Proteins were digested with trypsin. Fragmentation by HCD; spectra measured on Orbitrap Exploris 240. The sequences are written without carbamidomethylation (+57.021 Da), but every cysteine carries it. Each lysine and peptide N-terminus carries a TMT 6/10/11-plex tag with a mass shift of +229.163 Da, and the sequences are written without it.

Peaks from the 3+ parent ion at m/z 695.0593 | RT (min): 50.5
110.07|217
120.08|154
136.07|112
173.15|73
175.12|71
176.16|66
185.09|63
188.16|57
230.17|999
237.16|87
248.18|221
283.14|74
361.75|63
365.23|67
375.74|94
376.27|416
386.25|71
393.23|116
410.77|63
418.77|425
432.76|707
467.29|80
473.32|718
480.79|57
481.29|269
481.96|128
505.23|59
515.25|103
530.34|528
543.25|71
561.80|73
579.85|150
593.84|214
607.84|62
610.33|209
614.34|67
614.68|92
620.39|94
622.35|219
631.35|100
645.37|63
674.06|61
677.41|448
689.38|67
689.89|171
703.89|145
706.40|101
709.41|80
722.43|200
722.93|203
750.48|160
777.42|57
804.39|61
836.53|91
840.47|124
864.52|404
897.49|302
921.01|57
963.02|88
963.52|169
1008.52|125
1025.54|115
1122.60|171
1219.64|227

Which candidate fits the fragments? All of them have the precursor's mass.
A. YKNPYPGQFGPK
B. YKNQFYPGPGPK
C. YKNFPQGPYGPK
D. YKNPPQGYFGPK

D, peptide YKNPPQGYFGPK. Number of matched b and y ions: 17 for A, 12 for B, 12 for C and 22 for D.

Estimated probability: 99%
Peak annotations:
Imm-F: 120.08
Imm-Y: 136.07
whole tag: 230.17
y2++: 237.16
int PQG: 283.14
a1: 365.23
b2++: 375.74
y1: 376.27
b1: 393.23
b3++: 432.76
y2: 473.32
b4++: 481.29
y3: 530.34
int PPQGY: 543.25
y8++: 561.80
b6++: 593.84
y9++: 610.33
b7++: 622.35
y4: 677.41
precursor-NH3+++: 689.38
b8++: 703.89
b2: 750.48
b9++: 777.42
a3: 836.53
y5: 840.47
b3: 864.52
y6: 897.49
y7-NH3: 1008.52
y7: 1025.54
y8: 1122.60
y9: 1219.64